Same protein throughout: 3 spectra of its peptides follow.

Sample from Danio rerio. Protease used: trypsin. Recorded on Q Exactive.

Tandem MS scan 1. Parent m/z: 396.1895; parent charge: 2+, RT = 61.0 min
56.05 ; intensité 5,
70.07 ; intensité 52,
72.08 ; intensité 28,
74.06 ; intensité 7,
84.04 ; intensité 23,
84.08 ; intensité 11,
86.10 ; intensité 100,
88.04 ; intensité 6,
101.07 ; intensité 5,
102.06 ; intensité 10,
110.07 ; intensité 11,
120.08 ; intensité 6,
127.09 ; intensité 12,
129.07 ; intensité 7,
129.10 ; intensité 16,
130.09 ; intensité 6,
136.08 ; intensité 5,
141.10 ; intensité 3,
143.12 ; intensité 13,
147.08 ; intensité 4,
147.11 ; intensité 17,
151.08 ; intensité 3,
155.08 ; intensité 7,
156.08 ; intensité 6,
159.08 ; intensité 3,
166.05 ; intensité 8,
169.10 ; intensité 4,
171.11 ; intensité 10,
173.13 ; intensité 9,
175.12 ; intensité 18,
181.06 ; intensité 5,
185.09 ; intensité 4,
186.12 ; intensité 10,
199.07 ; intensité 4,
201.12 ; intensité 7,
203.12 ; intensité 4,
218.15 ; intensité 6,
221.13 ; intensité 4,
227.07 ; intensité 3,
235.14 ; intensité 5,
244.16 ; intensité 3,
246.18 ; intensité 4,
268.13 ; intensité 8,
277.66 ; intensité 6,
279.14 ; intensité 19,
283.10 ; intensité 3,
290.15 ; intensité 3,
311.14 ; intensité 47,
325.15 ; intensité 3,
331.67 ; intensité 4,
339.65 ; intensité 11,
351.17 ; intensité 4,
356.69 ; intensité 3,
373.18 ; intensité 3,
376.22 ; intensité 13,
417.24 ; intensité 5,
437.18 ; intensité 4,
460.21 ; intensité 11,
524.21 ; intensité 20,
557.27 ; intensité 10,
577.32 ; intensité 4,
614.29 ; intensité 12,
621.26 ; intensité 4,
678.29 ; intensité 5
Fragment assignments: 175.12: y1 +R, 290.15: y2 +D, 437.18: y3 +M[Oxidation], 524.21: y4 +S, 621.26: y5 +P, 311.14: y5^2, 678.29: y6 +G, 339.65: y6^2, 171.11: b2 +LG, 373.18: y3-CH4SO, 460.21: y4-CH4SO, 557.27: y5-CH4SO, 279.14: y5-CH4SO^2, 614.29: y6-CH4SO, 143.12: a2, 127.09: int. GP-CO, 155.08: int. GP, 185.09: int. PS, 70.07: Imm-P, 86.10: Imm-L/I, 88.04: Imm-D
Best match: LGPSM[Oxidation]DR (very strong, 99%)

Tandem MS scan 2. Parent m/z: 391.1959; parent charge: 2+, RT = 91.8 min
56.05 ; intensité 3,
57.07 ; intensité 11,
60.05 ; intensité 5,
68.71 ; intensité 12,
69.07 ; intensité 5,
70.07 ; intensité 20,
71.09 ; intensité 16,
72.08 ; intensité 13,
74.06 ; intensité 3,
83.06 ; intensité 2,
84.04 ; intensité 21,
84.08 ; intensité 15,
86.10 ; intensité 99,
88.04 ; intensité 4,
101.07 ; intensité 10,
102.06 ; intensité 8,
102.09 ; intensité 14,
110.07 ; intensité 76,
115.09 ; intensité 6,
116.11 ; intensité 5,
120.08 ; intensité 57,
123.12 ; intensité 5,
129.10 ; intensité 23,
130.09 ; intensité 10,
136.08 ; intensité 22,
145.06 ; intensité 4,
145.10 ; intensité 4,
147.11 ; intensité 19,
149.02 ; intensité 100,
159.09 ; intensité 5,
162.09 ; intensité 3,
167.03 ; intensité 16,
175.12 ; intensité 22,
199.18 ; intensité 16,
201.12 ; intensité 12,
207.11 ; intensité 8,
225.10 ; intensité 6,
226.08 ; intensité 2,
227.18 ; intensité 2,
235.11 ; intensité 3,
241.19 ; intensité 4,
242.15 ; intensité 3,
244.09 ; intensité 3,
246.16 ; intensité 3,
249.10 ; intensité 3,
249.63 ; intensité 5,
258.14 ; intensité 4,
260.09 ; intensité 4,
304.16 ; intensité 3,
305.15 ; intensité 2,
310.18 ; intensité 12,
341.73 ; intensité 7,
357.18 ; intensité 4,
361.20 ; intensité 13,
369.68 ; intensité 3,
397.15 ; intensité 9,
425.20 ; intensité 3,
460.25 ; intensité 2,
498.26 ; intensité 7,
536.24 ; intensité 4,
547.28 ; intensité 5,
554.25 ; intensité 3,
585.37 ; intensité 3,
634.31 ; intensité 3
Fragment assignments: 175.12: y1 +R, 460.25: y4 +GLD, 547.28: y5 +S, 634.31: y6 +S, 235.11: b2 +FS, 207.11: a2, 258.14: int. SGL, 60.05: Imm-S, 86.10: Imm-L/I, 88.04: Imm-D, 120.08: Imm-F
Best match: FSSGLDR (strong, 90%)

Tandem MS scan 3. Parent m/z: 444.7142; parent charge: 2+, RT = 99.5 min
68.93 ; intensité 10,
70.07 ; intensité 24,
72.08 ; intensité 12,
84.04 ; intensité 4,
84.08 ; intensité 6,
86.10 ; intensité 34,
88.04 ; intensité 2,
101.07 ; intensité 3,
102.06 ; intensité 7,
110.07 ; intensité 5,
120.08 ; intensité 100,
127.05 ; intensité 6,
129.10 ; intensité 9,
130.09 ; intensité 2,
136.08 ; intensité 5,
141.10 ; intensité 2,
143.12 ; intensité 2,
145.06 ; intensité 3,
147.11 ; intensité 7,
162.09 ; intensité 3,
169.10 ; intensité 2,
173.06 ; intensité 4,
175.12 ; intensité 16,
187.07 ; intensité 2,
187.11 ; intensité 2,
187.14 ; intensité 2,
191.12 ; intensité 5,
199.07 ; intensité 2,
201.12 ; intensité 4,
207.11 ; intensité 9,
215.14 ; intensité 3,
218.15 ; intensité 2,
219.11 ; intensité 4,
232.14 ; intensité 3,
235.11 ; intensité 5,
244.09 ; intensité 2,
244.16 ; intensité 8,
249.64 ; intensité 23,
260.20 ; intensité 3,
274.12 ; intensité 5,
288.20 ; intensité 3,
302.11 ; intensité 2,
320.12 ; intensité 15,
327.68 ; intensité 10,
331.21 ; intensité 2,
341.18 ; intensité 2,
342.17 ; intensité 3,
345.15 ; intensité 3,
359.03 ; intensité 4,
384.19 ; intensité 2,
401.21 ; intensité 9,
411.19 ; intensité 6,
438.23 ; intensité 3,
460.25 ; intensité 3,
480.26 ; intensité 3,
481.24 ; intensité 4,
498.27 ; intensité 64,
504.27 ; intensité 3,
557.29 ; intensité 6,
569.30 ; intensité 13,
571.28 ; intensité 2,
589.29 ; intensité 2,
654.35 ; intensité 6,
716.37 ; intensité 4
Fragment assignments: 175.12: y1 +R, 401.21: y3 +PE, 498.27: y4 +P, 249.64: y4^2, 569.30: y5 +A, 716.37: y6 +F, 173.06: b2 +GD, 320.12: b3 +F, 384.19: y3-NH3, 480.26: y4-H2O, 481.24: y4-NH3, 302.11: b3-H2O, 145.06: a2, 141.10: int. AP-CO, 169.10: int. AP, 191.12: int. FA-CO, 219.11: int. FA, 70.07: Imm-P, 84.04: Imm-E-H2O, 88.04: Imm-D, 102.06: Imm-E, 120.08: Imm-F
Best match: GDFAPPER (very strong, 99%)

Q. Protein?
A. Heterogeneous nuclear ribonucleoprotein M (hnrnpm, F1R2E0).

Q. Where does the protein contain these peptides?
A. GDFAPPER (315-322), LGPSMDR (506-512), FSSGLDR (580-586).

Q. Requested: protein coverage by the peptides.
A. A total of 22 of 715 residues (3%).